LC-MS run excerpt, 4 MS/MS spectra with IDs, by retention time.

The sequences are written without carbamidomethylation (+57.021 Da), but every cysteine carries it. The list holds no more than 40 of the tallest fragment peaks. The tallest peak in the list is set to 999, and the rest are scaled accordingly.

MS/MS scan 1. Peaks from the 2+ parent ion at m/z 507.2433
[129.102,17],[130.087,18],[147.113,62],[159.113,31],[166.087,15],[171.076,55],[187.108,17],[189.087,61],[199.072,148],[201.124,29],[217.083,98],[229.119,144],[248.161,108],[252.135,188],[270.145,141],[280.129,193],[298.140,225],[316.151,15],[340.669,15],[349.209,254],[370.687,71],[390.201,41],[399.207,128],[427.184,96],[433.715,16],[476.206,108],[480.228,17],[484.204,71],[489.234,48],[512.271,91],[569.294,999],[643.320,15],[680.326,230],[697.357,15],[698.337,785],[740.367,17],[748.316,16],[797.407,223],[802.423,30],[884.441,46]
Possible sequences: {"ESVQ[+0.9840]GYTTK": "99%"}
Share of listed intensity explained: 81%; Bonds covered: 8 of 8; Measured neutral mass: 1012.472 Da
Fragment ions:
- y(1)-18, 129.102
- y(1)-17, 130.087
- y(1), 147.113
- int SV-28, 159.113
- int SV, 187.108
- a(2), 189.087
- b(2)-18, 199.072
- int VQ[+0.9840]-28, 201.124
- b(2), 217.083
- int VQ[+0.9840], 229.119
- y(2), 248.161
- b(3)-18, 298.140
- b(3), 316.151
- y(6)-18^2+, 340.669
- y(3), 349.209
- y(7)-18^2+, 390.201
- y(7)^2+, 399.207
- b(4)-18, 427.184
- y(8)-18^2+, 433.715
- b(5)-18, 484.204
- y(4), 512.271
- y(5), 569.294
- y(6)-18, 680.326
- y(6), 698.337
- b(7)-18, 748.316
- y(7), 797.407
- y(8), 884.441

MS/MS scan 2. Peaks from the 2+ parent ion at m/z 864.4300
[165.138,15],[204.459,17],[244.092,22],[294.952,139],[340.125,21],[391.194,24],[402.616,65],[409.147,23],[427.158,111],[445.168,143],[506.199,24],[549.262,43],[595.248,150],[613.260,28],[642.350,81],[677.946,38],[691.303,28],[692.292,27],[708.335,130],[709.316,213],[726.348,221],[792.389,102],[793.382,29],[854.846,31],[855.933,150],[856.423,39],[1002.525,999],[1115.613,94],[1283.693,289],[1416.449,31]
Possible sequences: {"ENNSPALPIGSVSATDR": "90%"}
Share of listed intensity explained: 85%; Bonds covered: 7 of 16; Measured neutral mass: 1726.845 Da
Fragment ions:
- b(2), 244.092
- b(3)-18, 340.125
- y(3), 391.194
- b(4)-18, 427.158
- b(4), 445.168
- y(5), 549.262
- b(6)-18, 595.248
- b(6), 613.260
- y(13)^2+, 642.350
- b(7)-18, 708.335
- b(7)-17, 709.316
- b(7), 726.348
- y(8), 792.389
- p-17^2+, 855.933
- y(10), 1002.525
- y(11), 1115.613
- y(13), 1283.693

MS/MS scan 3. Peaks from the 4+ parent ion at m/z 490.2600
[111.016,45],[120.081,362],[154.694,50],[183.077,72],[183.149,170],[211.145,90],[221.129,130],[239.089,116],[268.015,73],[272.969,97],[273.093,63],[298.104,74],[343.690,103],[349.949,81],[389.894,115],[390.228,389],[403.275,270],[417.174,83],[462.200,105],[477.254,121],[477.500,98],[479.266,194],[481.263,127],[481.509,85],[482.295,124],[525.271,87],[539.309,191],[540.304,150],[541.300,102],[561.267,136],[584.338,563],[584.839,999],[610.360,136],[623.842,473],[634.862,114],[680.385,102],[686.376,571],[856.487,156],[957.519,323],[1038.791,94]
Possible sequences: {"QADFVQ[+0.9840]TPITGIFGGHIR": "85%", "other": "15%"}
Share of listed intensity explained: 45%; Bonds covered: 8 of 17; Measured neutral mass: 1957.011 Da
Fragment ions:
- imm. F, 120.081
- b(2)-17, 183.077
- int PI-28, 183.149
- int PI, 211.145
- b(3)-17, 298.104
- y(6)^2+, 343.690
- y(11)^3+, 389.894
- b(4), 462.200
- y(9)^2+, 479.266
- y(5), 539.309
- b(5), 561.267
- y(11)^2+, 584.338
- y(12)^2+, 634.862
- y(6), 686.376
- y(8), 856.487
- y(9), 957.519

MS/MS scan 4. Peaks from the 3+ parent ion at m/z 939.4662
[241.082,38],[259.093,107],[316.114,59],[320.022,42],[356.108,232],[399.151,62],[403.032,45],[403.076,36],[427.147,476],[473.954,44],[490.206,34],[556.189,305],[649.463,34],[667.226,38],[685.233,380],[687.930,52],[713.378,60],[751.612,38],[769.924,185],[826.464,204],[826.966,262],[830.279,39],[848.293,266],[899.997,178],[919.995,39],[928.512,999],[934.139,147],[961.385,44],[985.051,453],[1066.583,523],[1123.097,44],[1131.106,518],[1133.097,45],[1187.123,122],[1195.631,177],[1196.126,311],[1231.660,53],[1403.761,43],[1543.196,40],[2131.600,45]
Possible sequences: {"[-17.0265]-QEDAEEYLGFILNGLHEEMLNLKK": "90%"}
Share of listed intensity explained: 89%; Bonds covered: 11 of 23; Measured neutral mass: 2815.377 Da
Fragment ions:
- b(2), 241.082
- int EE, 259.093
- int EDA, 316.114
- b(3), 356.108
- a(4), 399.151
- b(4), 427.147
- b(5), 556.189
- b(6)-18, 667.226
- b(6), 685.233
- y(12)^2+, 713.378
- y(13)^2+, 769.924
- y(14)^2+, 826.464
- y(14)^2+ isotope, 826.966
- b(7)-18, 830.279
- b(7), 848.293
- y(15)^2+, 899.997
- y(16)-17^2+, 919.995
- y(16)^2+, 928.512
- b(8), 961.385
- y(17)^2+, 985.051
- y(18)^2+, 1066.583
- y(19)^2+, 1131.106
- y(20)-17^2+, 1187.123
- y(20)^2+, 1195.631
- y(20)^2+ isotope, 1196.126

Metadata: The specimen is from Homo sapiens. Protease: trypsin. The method of fragmentation was HCD.